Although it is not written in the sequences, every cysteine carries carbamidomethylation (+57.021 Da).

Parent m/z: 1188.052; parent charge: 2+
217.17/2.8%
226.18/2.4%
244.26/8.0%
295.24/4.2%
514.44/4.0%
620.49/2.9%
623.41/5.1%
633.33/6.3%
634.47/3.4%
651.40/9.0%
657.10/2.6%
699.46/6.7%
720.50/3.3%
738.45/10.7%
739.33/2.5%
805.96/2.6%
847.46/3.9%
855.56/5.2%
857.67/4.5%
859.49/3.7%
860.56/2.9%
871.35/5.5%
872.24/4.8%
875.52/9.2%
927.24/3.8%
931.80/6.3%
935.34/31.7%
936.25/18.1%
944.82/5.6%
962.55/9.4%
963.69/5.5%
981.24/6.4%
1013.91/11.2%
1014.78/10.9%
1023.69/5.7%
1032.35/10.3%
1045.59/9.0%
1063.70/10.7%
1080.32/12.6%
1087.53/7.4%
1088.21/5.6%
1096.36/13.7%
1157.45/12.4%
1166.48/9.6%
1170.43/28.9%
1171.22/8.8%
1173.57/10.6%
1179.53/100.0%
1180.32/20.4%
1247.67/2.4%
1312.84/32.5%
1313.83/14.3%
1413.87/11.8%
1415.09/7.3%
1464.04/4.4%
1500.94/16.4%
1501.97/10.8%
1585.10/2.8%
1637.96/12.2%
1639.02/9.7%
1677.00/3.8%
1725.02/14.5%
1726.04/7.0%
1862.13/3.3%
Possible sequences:
1) SPQNSHSHSTPSSSVRPNSPSPT	0.99
PTMs: none
Chemical formula: C96H151N33O38
Intensity explained: 62%
Backbone bonds with an ion: 12 of 22
Protein: Serine/threonine-protein kinase tousled-like 1 (TLK1, Q9UKI8)
Position in protein: 170-192
Species: Homo sapiens
Residues whose order the peaks leave open: S1-P2, N4-S5, P11-S12, S13-V15, P17-S21, P22-T23
Assigned peaks:
217.17/2.8% = y2
226.18/2.4% = ?
244.26/8.0% = ?
295.24/4.2% = b3-H2O
514.44/4.0% = b5
620.49/2.9% = ?
623.41/5.1% = a6
633.33/6.3% = b6-H2O
634.47/3.4% = ?
651.40/9.0% = b6
657.10/2.6% = y13^2
699.46/6.7% = y7
720.50/3.3% = b7-H2O
738.45/10.7% = b7
739.33/2.5% = b7 isotope
805.96/2.6% = ?
847.46/3.9% = a8
855.56/5.2% = y8
857.67/4.5% = b8-H2O
859.49/3.7% = ?
860.56/2.9% = ?
871.35/5.5% = ?
872.24/4.8% = ?
875.52/9.2% = b8
927.24/3.8% = ?
931.80/6.3% = y18^2
935.34/31.7% = ?
936.25/18.1% = ?
944.82/5.6% = ?
962.55/9.4% = b9
963.69/5.5% = b9 isotope
981.24/6.4% = ?
1013.91/11.2% = ?
1014.78/10.9% = ?
1023.69/5.7% = y10-H2O
1032.35/10.3% = y20^2
1045.59/9.0% = b10-H2O
1063.70/10.7% = b10
1080.32/12.6% = b21^2
1087.53/7.4% = ?
1088.21/5.6% = ?
1096.36/13.7% = y21^2
1157.45/12.4% = ?
1166.48/9.6% = ?
1170.43/28.9% = ?
1171.22/8.8% = ?
1173.57/10.6% = ?
1179.53/100.0% = precursor-H2O^2
1180.32/20.4% = ?
1247.67/2.4% = b12
1312.84/32.5% = y13
1313.83/14.3% = y13 isotope
1413.87/11.8% = y14
1415.09/7.3% = ?
1464.04/4.4% = ?
1500.94/16.4% = y15
1501.97/10.8% = y15 isotope
1585.10/2.8% = ?
1637.96/12.2% = y16
1639.02/9.7% = y16 isotope
1677.00/3.8% = b16
1725.02/14.5% = y17
1726.04/7.0% = y17 isotope
1862.13/3.3% = y18

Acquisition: The sample derives from Homo sapiens. Sample conditions: strain: HEK293T; material: cells; treatment: tandem affinity purification with SFB-TLK1 bait; extract: streptavidin and S-protein affinity purified complexes. Digested with trypsin. Note that the instrument was Orbitrap Fusion Lumos. The fragment scans are low resolution (about ±0.5 m/z).